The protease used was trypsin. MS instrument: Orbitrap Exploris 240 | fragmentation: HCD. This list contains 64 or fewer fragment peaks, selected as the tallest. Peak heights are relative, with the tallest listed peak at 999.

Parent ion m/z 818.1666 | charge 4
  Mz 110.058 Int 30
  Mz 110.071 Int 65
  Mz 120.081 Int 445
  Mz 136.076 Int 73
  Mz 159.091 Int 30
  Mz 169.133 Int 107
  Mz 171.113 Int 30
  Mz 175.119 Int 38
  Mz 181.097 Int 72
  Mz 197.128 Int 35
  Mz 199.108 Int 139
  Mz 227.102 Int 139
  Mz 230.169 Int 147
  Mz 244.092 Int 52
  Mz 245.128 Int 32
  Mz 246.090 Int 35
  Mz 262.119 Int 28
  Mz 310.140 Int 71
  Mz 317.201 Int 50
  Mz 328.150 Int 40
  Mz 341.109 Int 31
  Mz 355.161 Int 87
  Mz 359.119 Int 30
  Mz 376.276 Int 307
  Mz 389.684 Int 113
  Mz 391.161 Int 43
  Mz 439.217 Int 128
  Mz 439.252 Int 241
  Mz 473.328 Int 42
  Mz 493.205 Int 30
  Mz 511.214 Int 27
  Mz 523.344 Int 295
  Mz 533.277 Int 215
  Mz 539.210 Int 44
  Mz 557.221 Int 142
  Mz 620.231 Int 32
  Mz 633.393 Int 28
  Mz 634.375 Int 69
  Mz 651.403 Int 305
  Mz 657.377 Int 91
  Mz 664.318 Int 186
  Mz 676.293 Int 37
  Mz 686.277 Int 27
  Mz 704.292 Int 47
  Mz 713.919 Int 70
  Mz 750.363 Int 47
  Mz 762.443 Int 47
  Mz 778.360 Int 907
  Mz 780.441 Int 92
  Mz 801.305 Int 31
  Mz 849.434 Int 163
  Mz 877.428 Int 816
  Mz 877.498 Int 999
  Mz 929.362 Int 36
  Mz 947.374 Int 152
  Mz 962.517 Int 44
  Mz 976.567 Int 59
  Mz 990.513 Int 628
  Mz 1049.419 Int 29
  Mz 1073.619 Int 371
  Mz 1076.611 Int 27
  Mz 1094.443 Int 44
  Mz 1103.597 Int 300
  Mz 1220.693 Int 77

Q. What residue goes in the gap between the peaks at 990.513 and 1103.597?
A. The spacing of 113.084 matches leucine or isoleucine (L/I), whose residue mass is 113.084.

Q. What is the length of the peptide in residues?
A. 25 residues.

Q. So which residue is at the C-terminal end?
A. Lysine, symbol K.

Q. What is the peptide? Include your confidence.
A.
- (+229.16)-SSEMNVLIPTEGGDFNEFPVPEQFK(+229.16) (firm, 99%)

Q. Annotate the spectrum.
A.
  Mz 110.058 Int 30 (n/a)
  Mz 110.071 Int 65 (n/a)
  Mz 120.081 Int 445 (imm(F))
  Mz 136.076 Int 73 (n/a)
  Mz 159.091 Int 30 (n/a)
  Mz 169.133 Int 107 (PV-CO internal)
  Mz 171.113 Int 30 (PT-CO internal)
  Mz 175.119 Int 38 (n/a)
  Mz 181.097 Int 72 (PT-H2O internal)
  Mz 197.128 Int 35 (PV internal)
  Mz 199.108 Int 139 (PT internal)
  Mz 227.102 Int 139 (PE internal)
  Mz 230.169 Int 147 (intact tag)
  Mz 244.092 Int 52 (NE internal)
  Mz 245.128 Int 32 (FP internal)
  Mz 246.090 Int 35 (MN internal)
  Mz 262.119 Int 28 (FN internal)
  Mz 310.140 Int 71 (PTE-H2O internal)
  Mz 317.201 Int 50 (b1)
  Mz 328.150 Int 40 (PTE internal)
  Mz 341.109 Int 31 (n/a)
  Mz 355.161 Int 87 (PEQ internal)
  Mz 359.119 Int 30 (EGGD internal)
  Mz 376.276 Int 307 (y1)
  Mz 389.684 Int 113 (n/a)
  Mz 391.161 Int 43 (FNE internal)
  Mz 439.217 Int 128 (n/a)
  Mz 439.252 Int 241 (y5²⁺)
  Mz 473.328 Int 42 (n/a)
  Mz 493.205 Int 30 (n/a)
  Mz 511.214 Int 27 (n/a)
  Mz 523.344 Int 295 (y2)
  Mz 533.277 Int 215 (b3)
  Mz 539.210 Int 44 (n/a)
  Mz 557.221 Int 142 (PTEGGD internal)
  Mz 620.231 Int 32 (n/a)
  Mz 633.393 Int 28 (y3-H2O)
  Mz 634.375 Int 69 (y3-NH3)
  Mz 651.403 Int 305 (y3)
  Mz 657.377 Int 91 (n/a)
  Mz 664.318 Int 186 (b4)
  Mz 676.293 Int 37 (n/a)
  Mz 686.277 Int 27 (n/a)
  Mz 704.292 Int 47 (n/a)
  Mz 713.919 Int 70 (n/a)
  Mz 750.363 Int 47 (a5)
  Mz 762.443 Int 47 (n/a)
  Mz 778.360 Int 907 (b5)
  Mz 780.441 Int 92 (y4)
  Mz 801.305 Int 31 (n/a)
  Mz 849.434 Int 163 (a6)
  Mz 877.428 Int 816 (b6)
  Mz 877.498 Int 999 (y5)
  Mz 929.362 Int 36 (n/a)
  Mz 947.374 Int 152 (n/a)
  Mz 962.517 Int 44 (a7)
  Mz 976.567 Int 59 (y6)
  Mz 990.513 Int 628 (b7)
  Mz 1049.419 Int 29 (n/a)
  Mz 1073.619 Int 371 (y7)
  Mz 1076.611 Int 27 (n/a)
  Mz 1094.443 Int 44 (n/a)
  Mz 1103.597 Int 300 (b8)
  Mz 1220.693 Int 77 (y8)

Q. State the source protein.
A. Adenylyl cyclase-associated protein 1 (Cap1, P40124), residues 433 to 457.

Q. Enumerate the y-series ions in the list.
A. y1, y2, y3, y4, y5, y6, y7 and y8.

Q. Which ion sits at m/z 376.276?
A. Peak at m/z 376.276, assigned y1: the last residue (K), charge 1+.